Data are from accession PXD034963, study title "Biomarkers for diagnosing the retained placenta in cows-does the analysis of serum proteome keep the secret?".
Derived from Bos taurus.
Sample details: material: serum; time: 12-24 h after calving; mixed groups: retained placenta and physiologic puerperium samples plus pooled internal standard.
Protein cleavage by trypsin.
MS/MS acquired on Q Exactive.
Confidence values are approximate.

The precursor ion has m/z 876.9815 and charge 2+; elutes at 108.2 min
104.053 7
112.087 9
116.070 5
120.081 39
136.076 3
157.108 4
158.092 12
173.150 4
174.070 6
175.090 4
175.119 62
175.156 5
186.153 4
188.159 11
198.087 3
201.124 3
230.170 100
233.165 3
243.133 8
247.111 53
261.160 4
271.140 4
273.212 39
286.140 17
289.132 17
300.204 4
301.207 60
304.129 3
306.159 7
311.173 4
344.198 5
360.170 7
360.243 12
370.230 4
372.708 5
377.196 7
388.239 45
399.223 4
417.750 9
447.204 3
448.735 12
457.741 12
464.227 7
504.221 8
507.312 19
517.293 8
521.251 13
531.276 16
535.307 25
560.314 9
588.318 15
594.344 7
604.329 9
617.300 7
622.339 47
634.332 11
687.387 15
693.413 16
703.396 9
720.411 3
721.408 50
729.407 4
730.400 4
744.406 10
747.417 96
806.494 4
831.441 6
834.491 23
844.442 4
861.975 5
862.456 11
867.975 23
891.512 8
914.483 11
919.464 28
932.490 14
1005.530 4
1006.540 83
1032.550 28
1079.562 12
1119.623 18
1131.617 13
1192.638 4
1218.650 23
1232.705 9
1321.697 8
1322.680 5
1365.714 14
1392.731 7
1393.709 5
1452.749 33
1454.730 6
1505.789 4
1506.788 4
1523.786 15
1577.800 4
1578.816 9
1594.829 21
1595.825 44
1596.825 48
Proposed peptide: [+229.1629]-ASFSVLGDILGSAMR, probability 99%
Modified residues: a TMT 6/10/11-plex tag on the N-terminus | Mass error: +2.4 ppm | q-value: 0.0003 | Protein match: Alpha-2-macroglobulin (A2M, Q7SIH1) | Precursor neutral mass: 1751.948 Da | Stretches of unproven order: none
Identified fragments: immonium M at 104.053, immonium R-NH3 at 112.087, immonium F at 120.081, y1-H2O at 157.108, y1-NH3 at 158.092, y1 at 175.119, cleaved tag at 230.170, a1 at 273.212, int. LGD at 286.140, y2-NH3 at 289.132, b1 at 301.207, y2 at 306.159, y3-NH3 at 360.170, a2 at 360.243, b2-H2O at 370.230, y3 at 377.196, b2 at 388.239, int. LGDI at 399.223, y4-NH3 at 447.204, y4 at 464.227, y5-NH3 at 504.221, a3 at 507.312, b3-H2O at 517.293, y5 at 521.251, b3 at 535.307, a4 at 594.344, b4-H2O at 604.329, b4 at 622.339, y6 at 634.332, a5 at 693.413, b5-H2O at 703.396, b5 at 721.408, y7-H2O at 729.407, y7 at 747.417, a6 at 806.494, b6 at 834.491, precursor-H2O²⁺ at 867.975, b7 at 891.512, y9 at 919.464, b8 at 1006.540, y10 at 1032.550, b9 at 1119.623, y11 at 1131.617, y12 at 1218.650, b10 at 1232.705, y13 at 1365.714, y14 at 1452.749